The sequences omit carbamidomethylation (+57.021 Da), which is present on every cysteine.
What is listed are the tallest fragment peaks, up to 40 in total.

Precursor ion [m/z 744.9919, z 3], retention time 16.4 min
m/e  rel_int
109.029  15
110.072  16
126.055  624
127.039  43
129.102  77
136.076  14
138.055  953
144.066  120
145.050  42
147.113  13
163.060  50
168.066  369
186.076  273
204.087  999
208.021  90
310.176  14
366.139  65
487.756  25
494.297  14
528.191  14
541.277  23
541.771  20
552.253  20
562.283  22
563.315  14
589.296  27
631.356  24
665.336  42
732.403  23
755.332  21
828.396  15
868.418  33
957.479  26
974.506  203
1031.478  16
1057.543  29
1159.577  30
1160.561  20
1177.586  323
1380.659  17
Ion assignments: Imm-H 110.072 | y1-H2O 129.102 | Imm-Y 136.076 | HexNAc fragment 138.055 | HexNAc fragment 144.066 | y1 147.113 | HexNAc-2H2O 168.066 | HexNAc-H2O 186.076 | HexNAc 204.087 | y2 310.176 | HexHexNAc 366.139 | Y0++ 487.756 | y4 494.297 | Hex2HexNAc 528.191 | b5 552.253 | Y1++ 589.296 | y5 631.356 | b6 665.336 | y6 732.403 | b7 828.396 | Y0 974.506 | Y1 1177.586 | Y2 1380.659
Interpretation: N[Glycan:HexNAc3Hex4]QTHAIYK with an M+1 precursor
Certainty: 0.90
Calculated monoisotopic mass: 2230.9475 Da
Explained intensity: 77%
Cleavages seen: 6 of 7
Neutral mass: 2231.954 Da (M+1 peak)

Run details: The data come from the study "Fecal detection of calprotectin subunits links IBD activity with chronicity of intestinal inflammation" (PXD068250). The material is from Homo sapiens. Digestion: trypsin. Precursors were fragmented using HCD; instrument: Orbitrap Eclipse.